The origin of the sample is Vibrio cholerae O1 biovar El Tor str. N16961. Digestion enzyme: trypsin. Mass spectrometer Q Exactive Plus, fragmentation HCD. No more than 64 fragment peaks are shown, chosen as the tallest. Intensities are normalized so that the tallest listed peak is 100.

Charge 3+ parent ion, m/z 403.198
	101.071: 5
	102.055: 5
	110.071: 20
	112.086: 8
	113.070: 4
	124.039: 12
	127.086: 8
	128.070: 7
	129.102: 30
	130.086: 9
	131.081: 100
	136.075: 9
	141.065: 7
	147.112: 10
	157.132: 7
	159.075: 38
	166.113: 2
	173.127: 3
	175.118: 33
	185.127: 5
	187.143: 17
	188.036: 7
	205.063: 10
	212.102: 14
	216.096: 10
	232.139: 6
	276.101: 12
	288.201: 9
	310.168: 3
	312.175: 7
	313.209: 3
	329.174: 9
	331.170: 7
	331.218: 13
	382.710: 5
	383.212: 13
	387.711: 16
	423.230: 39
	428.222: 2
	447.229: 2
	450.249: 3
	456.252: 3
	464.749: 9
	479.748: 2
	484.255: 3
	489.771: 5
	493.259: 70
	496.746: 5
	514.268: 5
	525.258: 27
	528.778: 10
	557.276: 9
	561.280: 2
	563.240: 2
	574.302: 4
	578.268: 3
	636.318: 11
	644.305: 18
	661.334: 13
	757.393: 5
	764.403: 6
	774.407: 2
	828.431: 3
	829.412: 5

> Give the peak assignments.
175.118 = y1 | 331.218 = y2 | 166.113 = y2++ | 574.302 = y5 | 661.334 = y6 | 331.170 = y6++ | 387.711 = y7++ | 423.230 = y8++ | 496.746 = y9++ | 525.258 = y10++ | 159.075 = b2 | 216.096 = b3 | 313.209 = y2-H2O | 557.276 = y5-NH3 | 644.305 = y6-NH3 | 757.393 = y7-NH3 | 828.431 = y8-NH3 | 464.749 = y9-CH4SO++ | 493.259 = y10-CH4SO++ | 141.065 = b2-H2O | 131.081 = a2 | 157.132 = int(AL-CO) | 185.127 = int(AL) | 205.063 = int(GM[Oxidation]) | 276.101 = int(AGM[Oxidation]) | 102.055 = E immonium | 112.086 = R-NH3 immonium

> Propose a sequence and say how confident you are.
SAGM[Oxidation]ALSGGERR
ID confidence: 99%
Alternative assignments: none found

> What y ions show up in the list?
y1, y2, y5, y6, y7, y8, y9 and y10.